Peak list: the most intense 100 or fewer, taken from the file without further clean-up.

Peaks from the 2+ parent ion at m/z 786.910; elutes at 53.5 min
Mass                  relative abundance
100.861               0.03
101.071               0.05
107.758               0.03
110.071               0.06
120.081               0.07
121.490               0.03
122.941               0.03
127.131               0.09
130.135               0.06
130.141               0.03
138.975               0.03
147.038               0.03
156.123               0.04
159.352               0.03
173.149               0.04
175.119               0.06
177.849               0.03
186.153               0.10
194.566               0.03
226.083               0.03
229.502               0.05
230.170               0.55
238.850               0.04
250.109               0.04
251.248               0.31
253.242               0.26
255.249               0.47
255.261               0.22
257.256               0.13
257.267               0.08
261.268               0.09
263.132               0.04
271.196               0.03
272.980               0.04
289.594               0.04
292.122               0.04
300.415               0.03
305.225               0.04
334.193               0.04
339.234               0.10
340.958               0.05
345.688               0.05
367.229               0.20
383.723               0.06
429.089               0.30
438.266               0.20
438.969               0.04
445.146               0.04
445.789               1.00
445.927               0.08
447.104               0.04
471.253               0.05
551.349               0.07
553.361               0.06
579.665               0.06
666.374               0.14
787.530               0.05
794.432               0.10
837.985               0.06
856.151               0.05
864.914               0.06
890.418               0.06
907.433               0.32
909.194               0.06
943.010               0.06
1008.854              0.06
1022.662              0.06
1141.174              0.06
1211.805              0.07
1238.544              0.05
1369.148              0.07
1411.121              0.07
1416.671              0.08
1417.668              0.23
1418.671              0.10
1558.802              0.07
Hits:
  (+229.16)-HAIDQFNQQSR (0.99)
PTMs: a TMT 6/10/11-plex tag on the N-terminus; Elemental formula: C64[13C]4H106N21[15N]O21; Matched intensity: 29%; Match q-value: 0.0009; Measured neutral mass: 1571.805 Da
Labelled peaks:
y1	175.119
y7	907.433
b1	367.229
b2	438.266
b3	551.349
b4	666.374
b5	794.432
b6^2+	471.253
y7-NH3	890.418
a1	339.234
Q immonium	101.071
H immonium	110.071
F immonium	120.081
whole tag	230.170
reporter ion	127.131
reporter ion	130.135
reporter ion	130.141

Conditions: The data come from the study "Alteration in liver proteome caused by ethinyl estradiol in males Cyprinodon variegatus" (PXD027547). In terms of species, the sample is from Cyprinodon variegatus. The sample: run type: fraction series; material: liver; sex: male; TMT mix: 5 ethinyl estradiol 100 ng/L pools and 5 solvent control (DMSO) pools; time: 7 days exposure. Cleavage enzyme: trypsin. Acquisition instrument: LTQ Orbitrap Elite.